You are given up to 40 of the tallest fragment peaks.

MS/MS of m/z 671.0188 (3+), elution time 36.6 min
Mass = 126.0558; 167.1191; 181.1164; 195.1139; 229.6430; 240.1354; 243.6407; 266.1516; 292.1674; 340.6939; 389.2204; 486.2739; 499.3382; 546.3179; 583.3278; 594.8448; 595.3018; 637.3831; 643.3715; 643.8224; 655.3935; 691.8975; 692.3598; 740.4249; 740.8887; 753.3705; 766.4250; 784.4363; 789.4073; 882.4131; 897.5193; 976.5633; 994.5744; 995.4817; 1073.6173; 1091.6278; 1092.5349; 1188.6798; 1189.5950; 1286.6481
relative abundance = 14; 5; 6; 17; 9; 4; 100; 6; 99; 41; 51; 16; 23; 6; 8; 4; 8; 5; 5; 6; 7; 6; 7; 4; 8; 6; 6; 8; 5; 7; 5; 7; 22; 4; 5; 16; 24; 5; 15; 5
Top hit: AAPPPPPPPPPLESS(ph)PRVK
How sure: strong, 90%
Also possible: AAPPPPPPPPPLES(ph)SPRVK [very weak, 10%]
Mods: phosphorylation on S15
Monoisotopic mass: 2010.0340 Da
Mass error: +0.3 ppm
Cleavages seen: 11 of 18
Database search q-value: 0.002
Observed mass: 2010.035 Da
Order taken from the database: A1-P3, S14-S15, P16-K19
Interpreted peaks for the first candidate: 499.34 [y4+], 753.37 [y6+ +SS(ph)], 882.41 [y7+ +E], 995.48 [y8+ +L], 1092.53 [y9+ +P], 1189.60 [y10+ +P], 595.30 [y10++], 1286.65 [y11+ +P], 643.82 [y11++], 692.36 [y12++ +P], 740.89 [y13++ +P], 789.41 [y14++ +P], 240.14 [b3+ +AAP], 655.39 [y6-H3PO4+], 784.44 [y7-H3PO4+], 897.52 [y8-H3PO4+], 994.57 [y9-H3PO4+], 1091.63 [y10-H3PO4+], 546.32 [y10-H3PO4++], 1188.68 [y11-H3PO4+], 594.84 [y11-H3PO4++], 643.37 [y12-H3PO4++], 691.90 [y13-H3PO4++], 740.42 [y14-H3PO4++], 266.15 [int APP], 292.17 [int PPP], 389.22 [int PPPP], 486.27 [int PPPPP], 583.33 [int PPPPPP]

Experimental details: Protease for the digest: trypsin. These are HCD spectra acquired on Orbitrap Exploris 480.